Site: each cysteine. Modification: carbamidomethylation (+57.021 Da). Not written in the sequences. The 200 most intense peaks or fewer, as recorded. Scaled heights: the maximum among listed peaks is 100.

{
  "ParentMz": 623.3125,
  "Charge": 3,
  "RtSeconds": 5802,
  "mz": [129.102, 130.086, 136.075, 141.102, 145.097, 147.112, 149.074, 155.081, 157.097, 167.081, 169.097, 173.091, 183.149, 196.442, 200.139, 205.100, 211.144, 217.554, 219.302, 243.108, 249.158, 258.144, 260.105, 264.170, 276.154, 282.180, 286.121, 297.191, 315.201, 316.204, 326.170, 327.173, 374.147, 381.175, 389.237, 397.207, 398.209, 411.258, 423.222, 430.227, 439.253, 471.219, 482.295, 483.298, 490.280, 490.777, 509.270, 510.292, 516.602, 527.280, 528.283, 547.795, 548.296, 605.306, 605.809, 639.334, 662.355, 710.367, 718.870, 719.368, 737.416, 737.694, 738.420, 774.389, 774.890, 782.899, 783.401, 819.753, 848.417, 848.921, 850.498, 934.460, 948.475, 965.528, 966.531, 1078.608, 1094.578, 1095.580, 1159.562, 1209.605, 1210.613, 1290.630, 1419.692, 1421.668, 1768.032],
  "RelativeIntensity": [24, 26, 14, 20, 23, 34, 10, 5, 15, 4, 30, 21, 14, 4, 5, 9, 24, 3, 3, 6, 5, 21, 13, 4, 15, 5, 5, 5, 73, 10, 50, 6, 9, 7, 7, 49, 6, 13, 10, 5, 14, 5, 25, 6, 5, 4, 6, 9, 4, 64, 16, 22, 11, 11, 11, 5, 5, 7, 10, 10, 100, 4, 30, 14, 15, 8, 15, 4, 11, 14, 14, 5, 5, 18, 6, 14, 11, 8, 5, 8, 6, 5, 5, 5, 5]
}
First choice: ATMQNLN(deam)DRLASYLEK (0.99)
Modifications: deamidation on N7
Molecular formula: C79H130N22O28S
Monoisotopic mass: 1866.9146 Da
Precursor mass error: +0.6 ppm
Matched intensity: 35%
Cleavages seen: 11 of 15
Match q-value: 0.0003
Identified fragments:
| m/z | ion |
|---|---|
| 147.112 | y1 |
| 276.154 | y2 |
| 389.237 | y3 |
| 639.334 | y5 |
| 710.367 | y6 |
| 490.280 | y8^2+ |
| 1094.578 | y9 |
| 547.795 | y9^2+ |
| 1209.605 | y10 |
| 605.306 | y10^2+ |
| 718.870 | y12^2+ |
| 782.899 | y13^2+ |
| 848.417 | y14^2+ |
| 173.091 | b2 |
| 129.102 | y1-H2O |
| 130.086 | y1-NH3 |
| 258.144 | y2-H2O |
| 774.389 | y13-NH3^2+ |
| 155.081 | b2-H2O |
| 286.121 | b3-H2O |
| 145.097 | a2 |
| 934.460 | parent^2+ |
| 374.147 | internal MQN |
| 471.219 | internal QNLN(deam) |
| 136.075 | immonium Y |
| 490.777 | y8^2+ isotope |
| 548.296 | y9^2+ isotope |
| 605.809 | y10^2+ isotope |
| 719.368 | y12^2+ isotope |
| 774.890 | y13-NH3^2+ isotope |
| 783.401 | y13^2+ isotope |
| 848.921 | y14^2+ isotope |
| 1095.580 | y9 isotope |
| 1210.613 | y10 isotope |

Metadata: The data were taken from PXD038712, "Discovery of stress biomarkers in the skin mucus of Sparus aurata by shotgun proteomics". Origin (species): Sparus aurata. Recorded for this sample: material: skin mucus; treatment: hypoxia. Proteins were digested with trypsin. Data acquired on Q Exactive.